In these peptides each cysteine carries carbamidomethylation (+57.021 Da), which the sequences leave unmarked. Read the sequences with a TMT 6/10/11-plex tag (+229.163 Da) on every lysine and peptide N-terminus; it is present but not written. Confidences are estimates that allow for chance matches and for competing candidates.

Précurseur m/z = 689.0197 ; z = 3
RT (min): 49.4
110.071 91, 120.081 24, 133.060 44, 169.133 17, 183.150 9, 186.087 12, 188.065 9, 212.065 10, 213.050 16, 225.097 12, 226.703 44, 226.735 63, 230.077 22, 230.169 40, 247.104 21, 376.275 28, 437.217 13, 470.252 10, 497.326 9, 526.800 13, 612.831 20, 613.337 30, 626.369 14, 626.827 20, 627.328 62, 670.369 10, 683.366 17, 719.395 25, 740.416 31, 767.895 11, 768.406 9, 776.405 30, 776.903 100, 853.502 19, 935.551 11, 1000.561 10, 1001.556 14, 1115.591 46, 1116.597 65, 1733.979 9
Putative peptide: GPIENLFDHIADPVANN [50%]; alternatively GPIENLFDHLADPVANN [50%]
These differ only by I and L, which have the same mass.
Identified fragments (top candidate): [(110.071, "imm(H)"), (120.081, "imm(F)"), (133.060, "y1"), (230.077, "y2-NH3"), (230.169, "whole tag"), (247.104, "y2"), (437.217, "internal DHIA"), (470.252, "internal IENL"), (497.326, "b3"), (626.369, "b4"), (626.827, "b9 2+"), (683.366, "b10 2+"), (740.416, "b5"), (767.895, "b12-NH3 2+"), (768.406, "b12-NH3 2+ 13C"), (776.405, "b12 2+"), (853.502, "b6"), (1000.561, "b7"), (1115.591, "b8")]

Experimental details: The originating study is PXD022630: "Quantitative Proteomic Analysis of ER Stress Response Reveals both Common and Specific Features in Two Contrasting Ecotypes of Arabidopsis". Source species: Arabidopsis thaliana. Whole 9-day-old seedlings treated 12 h with 5 µg/mL tunicamycin or untreated; urea lysis, TCA precipitation, trypsin digestion, TMT labelling, high-pH reverse-phase fractionation, nanoLC-MS/MS on Q Exactive Plus. The sample: material: whole seedlings. Digestion was done with trypsin. Precursor fragmentation: HCD.